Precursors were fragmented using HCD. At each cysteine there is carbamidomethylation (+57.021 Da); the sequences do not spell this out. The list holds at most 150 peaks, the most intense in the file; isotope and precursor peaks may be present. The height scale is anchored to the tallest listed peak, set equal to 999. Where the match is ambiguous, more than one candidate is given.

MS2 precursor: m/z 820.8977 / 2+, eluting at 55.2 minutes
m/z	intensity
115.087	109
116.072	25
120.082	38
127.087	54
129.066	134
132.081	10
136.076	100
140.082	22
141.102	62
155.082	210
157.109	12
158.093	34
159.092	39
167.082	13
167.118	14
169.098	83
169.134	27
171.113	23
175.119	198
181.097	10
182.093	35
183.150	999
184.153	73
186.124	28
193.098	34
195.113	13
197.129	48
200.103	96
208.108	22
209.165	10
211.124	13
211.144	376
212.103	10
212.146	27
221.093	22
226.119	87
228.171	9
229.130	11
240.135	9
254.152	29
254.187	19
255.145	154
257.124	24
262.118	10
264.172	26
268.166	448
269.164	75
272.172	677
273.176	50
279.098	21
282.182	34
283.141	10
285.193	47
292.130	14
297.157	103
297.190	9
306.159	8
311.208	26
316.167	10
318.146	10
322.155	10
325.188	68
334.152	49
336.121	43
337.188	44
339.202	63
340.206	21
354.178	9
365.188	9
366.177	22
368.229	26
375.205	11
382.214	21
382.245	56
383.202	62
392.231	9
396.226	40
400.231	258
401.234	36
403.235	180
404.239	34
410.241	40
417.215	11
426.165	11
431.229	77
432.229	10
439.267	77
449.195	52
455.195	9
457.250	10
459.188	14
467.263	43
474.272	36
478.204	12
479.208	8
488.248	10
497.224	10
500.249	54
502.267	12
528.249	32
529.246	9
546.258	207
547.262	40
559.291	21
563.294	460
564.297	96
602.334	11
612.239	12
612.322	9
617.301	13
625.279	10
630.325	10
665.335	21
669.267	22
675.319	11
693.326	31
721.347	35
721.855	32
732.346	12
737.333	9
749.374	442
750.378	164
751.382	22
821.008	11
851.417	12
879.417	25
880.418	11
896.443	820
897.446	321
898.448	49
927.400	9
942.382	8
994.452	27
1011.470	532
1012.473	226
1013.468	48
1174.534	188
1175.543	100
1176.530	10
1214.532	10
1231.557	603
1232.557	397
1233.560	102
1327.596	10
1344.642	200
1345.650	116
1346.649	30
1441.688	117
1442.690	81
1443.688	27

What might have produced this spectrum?
GAAPLGYDFWYQPR, 0.99

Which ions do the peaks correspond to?
y(1) 175.12, y(2) 272.17, y(3) 400.23, y(4) 563.29, y(5) 749.37, y(6) 896.44, y(7) 1011.47, y(8) 1174.53, y(9) 1231.56, y(10) 1344.64, y(11) 1441.69, y(11) 2+ 721.35, b(2) 129.07, b(3) 200.10, b(4) 297.16, b(5) 410.24, b(6) 467.26, b(7) 630.33, y(1)-H2O 157.11, y(1)-NH3 158.09, y(2)-NH3 255.15, y(3)-NH3 383.20, y(5)-NH3 732.35, y(6)-NH3 879.42, y(7)-NH3 994.45, y(9)-NH3 1214.53, b(3)-H2O 182.09, b(5)-H2O 392.23, a(5) 382.25, a(6) 439.27, a(7) 602.33, AP-CO internal 141.10, AP internal 169.10, LG internal 171.11, PL-CO internal 183.15, GY-CO internal 193.10, PL internal 211.14, GY internal 221.09, QP internal 226.12, AAP internal 240.14, PLG internal 268.17, YD internal 279.10, APL internal 282.18, YQ internal 292.13, GYD internal 336.12, APLG internal 339.20, YDF internal 426.17, PLGY internal 431.23, PLGYD internal 546.26, FWYQ internal 625.28, PLGYDF internal 693.33, imm. F 120.08, imm. Y 136.08, imm. W 159.09, PL-CO internal isotope 184.15, PL internal isotope 212.15, y(2) isotope 273.18, APLG internal isotope 340.21, y(3) isotope 401.23, PLGY internal isotope 432.23, PLGYD internal isotope 547.26, y(4) isotope 564.30, y(11) 2+ isotope 721.86, y(5) isotope 750.38, y(5) 2nd isotope 751.38, y(6)-NH3 isotope 880.42, y(6) isotope 897.45, y(6) 2nd isotope 898.45, y(7) isotope 1012.47, y(7) 2nd isotope 1013.47, y(8) isotope 1175.54, y(9) isotope 1232.56, y(9) 2nd isotope 1233.56, y(10) isotope 1345.65, y(10) 2nd isotope 1346.65, y(11) isotope 1442.69, y(11) 2nd isotope 1443.69

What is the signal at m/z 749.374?
The annotation at m/z 749.374 is y(5), which stands for the last 5 residues (WYQPR), charge 1+.